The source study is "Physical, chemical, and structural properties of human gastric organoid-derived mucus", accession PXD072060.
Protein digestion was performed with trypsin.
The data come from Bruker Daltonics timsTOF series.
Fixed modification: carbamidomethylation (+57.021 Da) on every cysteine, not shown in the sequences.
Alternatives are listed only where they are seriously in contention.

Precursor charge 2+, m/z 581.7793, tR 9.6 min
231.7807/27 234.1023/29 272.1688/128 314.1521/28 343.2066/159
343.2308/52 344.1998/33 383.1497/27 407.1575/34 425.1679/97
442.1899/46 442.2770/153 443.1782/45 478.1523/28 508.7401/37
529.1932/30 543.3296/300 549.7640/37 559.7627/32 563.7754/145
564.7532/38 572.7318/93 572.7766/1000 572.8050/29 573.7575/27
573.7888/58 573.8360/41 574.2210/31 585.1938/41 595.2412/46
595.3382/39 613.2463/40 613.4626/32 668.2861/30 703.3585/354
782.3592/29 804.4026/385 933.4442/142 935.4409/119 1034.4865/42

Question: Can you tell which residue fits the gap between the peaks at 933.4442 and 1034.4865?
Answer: Spacing 101.0423 -> threonine (T), residue mass 101.0477.

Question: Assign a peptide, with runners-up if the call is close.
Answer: QTETCTVAPR - 99%

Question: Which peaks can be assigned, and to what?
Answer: 272.17 = y2 | 343.21 = y3 | 442.19 = b4-H2O | 442.28 = y4 | 443.18 = b4-NH3 | 508.74 = y9-H2O^2 | 543.33 = y5 | 572.78 = precursor-H2O^2 | 703.36 = y6 | 804.40 = y7 | 933.44 = y8 | 1034.49 = y9

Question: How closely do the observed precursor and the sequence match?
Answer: Error -0.7 ppm vs. calculated m/z 581.7797.

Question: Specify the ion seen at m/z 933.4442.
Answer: m/z 933.4442 represents y8, namely the last 8 residues (ETCTVAPR), charge 1+.

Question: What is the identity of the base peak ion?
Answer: m/z 572.7766 is assigned as precursor-H2O^2, that is, the whole peptide after loss of water.